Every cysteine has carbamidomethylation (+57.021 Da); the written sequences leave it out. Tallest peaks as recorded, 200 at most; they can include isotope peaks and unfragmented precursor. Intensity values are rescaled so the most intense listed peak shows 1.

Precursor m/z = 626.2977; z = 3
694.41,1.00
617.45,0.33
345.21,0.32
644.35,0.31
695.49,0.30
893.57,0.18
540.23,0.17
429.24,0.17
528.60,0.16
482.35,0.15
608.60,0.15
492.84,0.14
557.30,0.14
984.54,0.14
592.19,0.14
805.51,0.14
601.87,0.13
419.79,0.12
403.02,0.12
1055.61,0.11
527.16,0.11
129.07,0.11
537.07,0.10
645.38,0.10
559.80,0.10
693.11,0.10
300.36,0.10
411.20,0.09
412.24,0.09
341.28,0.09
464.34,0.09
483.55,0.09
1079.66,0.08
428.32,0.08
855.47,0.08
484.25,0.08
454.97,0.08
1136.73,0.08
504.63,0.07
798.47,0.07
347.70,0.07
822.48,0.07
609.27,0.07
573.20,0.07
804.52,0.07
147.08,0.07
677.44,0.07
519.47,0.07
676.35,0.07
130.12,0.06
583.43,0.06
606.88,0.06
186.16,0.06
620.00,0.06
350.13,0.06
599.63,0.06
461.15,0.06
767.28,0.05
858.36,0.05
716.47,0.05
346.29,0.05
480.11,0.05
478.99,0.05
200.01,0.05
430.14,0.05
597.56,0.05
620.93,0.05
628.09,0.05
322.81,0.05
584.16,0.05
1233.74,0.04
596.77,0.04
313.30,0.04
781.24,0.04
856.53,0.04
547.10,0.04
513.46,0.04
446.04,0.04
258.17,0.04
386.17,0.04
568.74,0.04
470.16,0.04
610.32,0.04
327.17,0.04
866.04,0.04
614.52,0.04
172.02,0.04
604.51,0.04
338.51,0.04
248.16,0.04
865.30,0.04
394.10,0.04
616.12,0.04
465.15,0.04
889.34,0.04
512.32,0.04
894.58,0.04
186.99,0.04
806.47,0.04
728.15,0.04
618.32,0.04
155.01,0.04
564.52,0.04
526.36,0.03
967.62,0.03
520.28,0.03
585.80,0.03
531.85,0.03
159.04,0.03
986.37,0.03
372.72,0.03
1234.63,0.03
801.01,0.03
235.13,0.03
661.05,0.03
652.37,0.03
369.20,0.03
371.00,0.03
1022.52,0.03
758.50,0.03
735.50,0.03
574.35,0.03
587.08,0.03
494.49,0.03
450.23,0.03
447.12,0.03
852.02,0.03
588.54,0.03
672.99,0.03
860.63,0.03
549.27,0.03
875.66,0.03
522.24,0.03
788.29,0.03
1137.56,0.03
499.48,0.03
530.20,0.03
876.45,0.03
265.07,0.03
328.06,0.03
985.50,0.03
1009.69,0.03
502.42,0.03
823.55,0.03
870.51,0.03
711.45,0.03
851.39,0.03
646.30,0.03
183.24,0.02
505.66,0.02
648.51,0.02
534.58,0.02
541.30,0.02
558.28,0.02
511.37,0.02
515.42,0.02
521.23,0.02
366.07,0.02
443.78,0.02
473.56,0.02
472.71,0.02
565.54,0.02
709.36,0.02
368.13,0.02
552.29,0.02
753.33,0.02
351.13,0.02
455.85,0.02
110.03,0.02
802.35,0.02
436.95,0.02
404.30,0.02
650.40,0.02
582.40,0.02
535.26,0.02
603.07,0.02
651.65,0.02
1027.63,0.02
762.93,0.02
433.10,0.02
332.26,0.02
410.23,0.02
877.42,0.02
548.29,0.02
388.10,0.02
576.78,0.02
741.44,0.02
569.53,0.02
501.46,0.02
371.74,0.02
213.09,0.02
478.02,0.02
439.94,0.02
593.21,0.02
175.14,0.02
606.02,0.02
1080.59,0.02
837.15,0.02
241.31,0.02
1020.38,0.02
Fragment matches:
345.21: y3 +PTK
482.35: y4 +H
694.41: y6 +PD
822.48: y7 +Q
893.57: y8 +A
1022.52: y9 +E
1079.66: y10 +G
617.45: y12 2+ +PG
300.36: b4
429.24: b5 +E
557.30: b6 +Q
644.35: b7 +S
741.44: b8 +P
798.47: b9 +G
855.47: b10 +G
428.32: b10 2+
984.54: b11 +E
492.84: b11 2+
1055.61: b12 +A
528.60: b12 2+
592.19: b13 2+ +Q
129.07: y1-H2O
464.34: y4-H2O
805.51: y7-NH3
559.80: y11-H2O 2+
411.20: b5-H2O
540.23: y10 2+ or b6-NH3
430.14: b5 isotope
465.15: y4-H2O isotope
558.28: b6 isotope
645.38: b7 isotope
695.49: y6 isotope
806.47: y7-NH3 isotope
823.55: y7 isotope
856.53: b10 isotope
894.58: y8 isotope
985.50: b11 isotope
1080.59: y10 isotope
Best match: GGGKEQSPGGEAQPDHPTK 99%
Modifications: none
Molecular formula: C77H121N25O30
Monoisotopic mass: 1875.8711 Da
Mass error: +0.1 ppm
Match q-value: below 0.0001
Source protein: Micronemal protein 1 (MIC1, O00834)
Position in protein: 284-302
Species: Toxoplasma gondii
Observed mass: 1875.871 Da

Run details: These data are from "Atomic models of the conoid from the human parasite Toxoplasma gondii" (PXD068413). The sample derives from Toxoplasma gondii. For digestion, trypsin was used. These spectra were measured on Orbitrap Eclipse. Fragment tolerance: 0.5 m/z.